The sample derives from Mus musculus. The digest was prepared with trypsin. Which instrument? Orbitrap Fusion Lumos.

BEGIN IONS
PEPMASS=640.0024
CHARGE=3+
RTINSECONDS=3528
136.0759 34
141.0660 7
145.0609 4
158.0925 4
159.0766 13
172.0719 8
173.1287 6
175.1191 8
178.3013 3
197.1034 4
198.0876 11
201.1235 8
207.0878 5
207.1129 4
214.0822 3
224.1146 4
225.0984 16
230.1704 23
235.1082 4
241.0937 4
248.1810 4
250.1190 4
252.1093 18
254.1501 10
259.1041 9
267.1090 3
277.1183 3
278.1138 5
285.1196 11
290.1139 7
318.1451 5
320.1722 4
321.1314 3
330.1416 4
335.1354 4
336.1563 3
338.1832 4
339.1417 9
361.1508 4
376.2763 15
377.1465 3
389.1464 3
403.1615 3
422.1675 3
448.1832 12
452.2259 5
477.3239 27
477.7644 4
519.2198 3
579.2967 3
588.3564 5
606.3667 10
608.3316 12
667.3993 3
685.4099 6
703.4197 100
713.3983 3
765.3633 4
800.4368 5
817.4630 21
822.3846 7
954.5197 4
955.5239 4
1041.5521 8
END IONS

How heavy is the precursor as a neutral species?
The expression (m/z − 1.00728) × 3 evaluates to 1916.985 Da.

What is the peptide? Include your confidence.
ASGNYATVISHNPETK[TMT6plex]
Reliability: 99%

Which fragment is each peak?
- 136.0759: immonium Y
- 141.0660: b2-H2O
- 145.0609: internal SG
- 159.0766: b2
- 172.0719: internal GN
- 173.1287: internal TV-CO
- 197.1034: internal SH-CO
- 198.0876: b3-H2O
- 201.1235: internal TV
- 207.0878: internal SH-H2O
- 207.1129: internal YA-CO
- 224.1146: internal HN-CO
- 225.0984: internal SH
- 230.1704: cleaved tag
- 235.1082: internal YA
- 241.0937: internal SGN-H2O
- 250.1190: internal NY-CO
- 252.1093: internal HN
- 259.1041: internal SGN
- 278.1138: internal NY
- 318.1451: internal YAT-H2O
- 320.1722: internal ISH-H2O
- 321.1314: internal SHN-H2O
- 330.1416: b4
- 335.1354: internal GNY
- 336.1563: internal YAT
- 338.1832: internal ISH
- 339.1417: internal SHN
- 376.2763: y1
- 422.1675: internal SGNY
- 452.2259: internal ISHN
- 477.3239: y2
- 477.7644: y6++
- 588.3564: y3-H2O
- 606.3667: y3
- 685.4099: y4-H2O
- 703.4197: y4
- 713.3983: y11++
- 800.4368: y5-NH3
- 817.4630: y5
- 954.5197: y6
- 955.5239: y6 M+1
- 1041.5521: y7

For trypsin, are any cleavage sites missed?
No site was missed.

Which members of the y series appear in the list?
y1, y2, y3, y4, y5, y6, y7 and y11.

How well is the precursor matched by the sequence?
Against the calculated m/z of 640.0004, the error is +3.1 ppm.